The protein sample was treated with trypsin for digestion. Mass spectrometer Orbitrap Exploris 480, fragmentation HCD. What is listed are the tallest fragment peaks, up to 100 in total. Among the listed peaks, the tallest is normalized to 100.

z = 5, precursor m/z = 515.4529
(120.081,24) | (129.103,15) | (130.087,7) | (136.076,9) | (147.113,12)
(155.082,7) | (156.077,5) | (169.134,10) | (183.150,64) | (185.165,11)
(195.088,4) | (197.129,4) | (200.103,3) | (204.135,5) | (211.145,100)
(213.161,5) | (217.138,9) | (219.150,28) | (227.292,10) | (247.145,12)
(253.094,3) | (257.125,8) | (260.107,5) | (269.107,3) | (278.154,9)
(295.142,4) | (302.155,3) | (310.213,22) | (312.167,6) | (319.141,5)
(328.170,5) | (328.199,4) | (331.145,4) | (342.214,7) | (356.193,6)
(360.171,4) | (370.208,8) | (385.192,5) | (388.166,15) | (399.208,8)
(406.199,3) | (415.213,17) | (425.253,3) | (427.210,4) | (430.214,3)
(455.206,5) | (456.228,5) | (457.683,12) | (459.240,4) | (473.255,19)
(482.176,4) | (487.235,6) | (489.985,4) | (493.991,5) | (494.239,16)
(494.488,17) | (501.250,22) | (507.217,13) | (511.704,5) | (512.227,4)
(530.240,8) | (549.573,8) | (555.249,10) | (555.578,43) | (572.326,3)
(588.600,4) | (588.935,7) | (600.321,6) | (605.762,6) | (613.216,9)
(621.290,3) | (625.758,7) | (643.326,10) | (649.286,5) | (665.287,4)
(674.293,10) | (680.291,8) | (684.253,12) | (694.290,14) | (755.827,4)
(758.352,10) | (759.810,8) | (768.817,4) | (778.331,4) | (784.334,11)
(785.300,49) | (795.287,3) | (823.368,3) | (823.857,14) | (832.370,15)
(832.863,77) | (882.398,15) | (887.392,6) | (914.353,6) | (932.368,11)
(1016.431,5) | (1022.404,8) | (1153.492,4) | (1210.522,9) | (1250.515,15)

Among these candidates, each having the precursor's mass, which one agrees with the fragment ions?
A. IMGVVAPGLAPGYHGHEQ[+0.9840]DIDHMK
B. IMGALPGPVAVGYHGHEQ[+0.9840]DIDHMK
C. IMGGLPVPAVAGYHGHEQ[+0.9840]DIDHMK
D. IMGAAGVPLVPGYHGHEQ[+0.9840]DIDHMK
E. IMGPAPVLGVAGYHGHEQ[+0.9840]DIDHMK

D - IMGAAGVPLVPGYHGHEQ[+0.9840]DIDHMK. In terms of matched b and y ions, the counts are 17 for A, 15 for B, 15 for C, 21 for D and 16 for E.

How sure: confident
Peak assignments:
y1-H2O 129.10
y1-NH3 130.09
Imm-Y 136.08
y1 147.11
GAA internal 200.10
a2 217.14
GAAG internal 257.13
MGA internal 260.11
y2 278.15
b3 302.16
VPL internal 310.21
MGAA internal 331.15
y3 415.21
PGYH internal 455.21
a6 473.26
b6 501.25
y4-H2O 512.23
y4 530.24
y14³⁺ 555.58
a7 572.33
y15³⁺ 588.60
y15³⁺ isotope 588.94
b7 600.32
y10²⁺ 605.76
y5 643.33
PGYHGH internal 649.29
y11-H2O²⁺ 665.29
y11²⁺ 674.29
y12²⁺ 755.83
y6 758.35
y13²⁺ 784.33
y14-H2O²⁺ 823.86
y14²⁺ 832.86
y15²⁺ 882.40
y7 887.39
y8 1016.43
y9 1153.49
y10 1210.52